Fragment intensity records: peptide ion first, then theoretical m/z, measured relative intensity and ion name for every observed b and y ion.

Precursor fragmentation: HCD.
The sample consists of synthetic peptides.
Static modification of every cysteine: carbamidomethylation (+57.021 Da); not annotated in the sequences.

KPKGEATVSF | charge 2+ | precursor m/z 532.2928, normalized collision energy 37
(166.0863,100%) (y1);(226.1550,17%) (b2);(253.1183,90%) (y2);(306.1792,1%) (b6 2+);(352.1867,1%) (y3);(354.2500,4%) (b3);
(356.7030,4%) (b7 2+);(406.2372,2%) (b8 2+);(411.2714,2%) (b4);(449.7533,1%) (b9 2+);(540.3140,7%) (b5);(611.3511,12%) (b6);
(712.3988,45%) (b7);(811.4672,42%) (b8);(898.4993,9%) (b9);(935.4833,3%) (y9)

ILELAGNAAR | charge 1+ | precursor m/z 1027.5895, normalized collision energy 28
(175.1190,63%) (y1);(227.1754,10%) (b2);(246.1561,8%) (y2);(317.1932,10%) (y3);(356.2180,28%) (b3);(431.2361,5%) (y4);
(469.3021,11%) (b4);(488.2576,9%) (y5);(540.3392,13%) (b5);(559.2947,7%) (y6);(597.3607,9%) (b6);(672.3787,100%) (y7);
(711.4036,10%) (b7);(782.4407,23%) (b8);(801.4213,6%) (y8);(853.4778,8%) (b9);(914.5054,3%) (y9)

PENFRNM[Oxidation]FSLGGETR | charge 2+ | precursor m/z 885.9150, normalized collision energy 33
(175.1190,42%) (y1);(227.1026,14%) (b2);(276.1666,100%) (y2);(341.1456,18%) (b3);(519.2521,14%) (y5);(632.3362,13%) (y6);
(644.3151,16%) (b5);(719.3682,16%) (y7);(772.8674,12%) (y13 2+);(837.3887,6%) (y14 2+);(866.4366,16%) (y8);(1495.6635,4%) (b13)

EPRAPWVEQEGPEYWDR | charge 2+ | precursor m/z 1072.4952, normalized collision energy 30
(175.1190,10%) (y1);(227.1026,1%) (b2);(290.1459,1%) (y2);(383.2037,2%) (b3);(454.2408,1%) (b4);(476.2252,1%) (y3);
(639.2885,3%) (y4);(737.3729,1%) (b6);(836.4413,1%) (b7);(845.8784,1%) (y13 2+);(865.3839,1%) (y6);(881.3970,1%) (y14 2+);
(922.4053,5%) (y7);(959.4476,4%) (y15 2+);(965.4839,1%) (b8);(1007.9739,100%) (y16 2+);(1051.4480,1%) (y8);(1093.5425,2%) (b9);
(1179.5065,2%) (y9);(1222.5851,2%) (b10);(1279.6066,1%) (b11);(1308.5491,1%) (y10);(1376.6593,1%) (b12);(1407.6176,1%) (y11);
(1505.7019,1%) (b13);(1690.7496,1%) (y13);(1761.7867,1%) (y14);(1969.8715,1%) (b16)

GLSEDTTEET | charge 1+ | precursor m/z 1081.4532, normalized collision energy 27
(120.0655,5%) (y1);(171.1128,10%) (b2);(249.1081,15%) (y2);(258.1448,19%) (b3);(378.1507,18%) (y3);(387.1874,26%) (b4);
(479.1984,23%) (y4);(502.2144,51%) (b5);(580.2460,33%) (y5);(603.2620,100%) (b6);(695.2730,12%) (y6);(704.3098,69%) (b7);
(824.3156,8%) (y7);(833.3523,77%) (b8);(911.3477,14%) (y8);(962.3949,69%) (b9)

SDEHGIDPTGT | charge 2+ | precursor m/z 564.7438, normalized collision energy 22
(120.0655,33%) (y1);(177.0870,75%) (y2);(203.0663,3%) (b2);(278.1347,6%) (y3);(332.1089,1%) (b3);(375.1874,77%) (y4);
(377.6537,2%) (b7 2+);(426.1801,7%) (b8 2+);(463.7143,1%) (y9 2+);(469.1678,8%) (b4);(476.7040,47%) (b9 2+);(490.2144,26%) (y5);
(505.2147,61%) (b10 2+);(526.1892,4%) (b5);(639.2733,36%) (b6);(660.3199,1%) (y7);(754.3002,100%) (b7);(797.3788,1%) (y8);
(851.3530,10%) (b8);(926.4214,2%) (y9);(952.4007,70%) (b9);(1009.4221,27%) (b10)